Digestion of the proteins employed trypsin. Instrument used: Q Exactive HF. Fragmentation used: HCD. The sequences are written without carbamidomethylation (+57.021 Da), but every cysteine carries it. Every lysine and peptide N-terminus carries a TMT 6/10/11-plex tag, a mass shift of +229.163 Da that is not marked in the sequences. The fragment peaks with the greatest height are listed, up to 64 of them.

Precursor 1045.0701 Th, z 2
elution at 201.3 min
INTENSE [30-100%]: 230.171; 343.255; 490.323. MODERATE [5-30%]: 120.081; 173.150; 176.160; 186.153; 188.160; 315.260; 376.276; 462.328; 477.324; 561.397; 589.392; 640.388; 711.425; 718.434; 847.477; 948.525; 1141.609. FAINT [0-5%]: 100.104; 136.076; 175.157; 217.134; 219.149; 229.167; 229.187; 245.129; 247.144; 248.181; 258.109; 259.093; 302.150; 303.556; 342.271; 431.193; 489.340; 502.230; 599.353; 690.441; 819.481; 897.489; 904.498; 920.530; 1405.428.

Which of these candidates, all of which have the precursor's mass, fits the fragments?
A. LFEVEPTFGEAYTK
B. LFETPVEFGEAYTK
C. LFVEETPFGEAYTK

LFVEETPFGEAYTK, option C.

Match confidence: near certain
Labelled peaks: {"376.276": "y1", "477.324": "y2", "640.388": "y3", "711.425": "y4", "897.489": "y6", "1141.609": "y8", "343.255": "b1", "490.323": "b2", "589.392": "b3", "718.434": "b4", "847.477": "b5", "948.525": "b6", "315.260": "a1", "462.328": "a2", "561.397": "a3", "690.441": "a4", "819.481": "a5", "920.530": "a6", "217.134": "internal PF-CO", "219.149": "internal FV-CO", "245.129": "internal PF", "247.144": "internal FV", "258.109": "internal GEA", "259.093": "internal EE", "302.150": "internal PFG", "431.193": "internal PFGE", "502.230": "internal PFGEA", "120.081": "Imm-F", "136.076": "Imm-Y", "230.171": "whole tag"}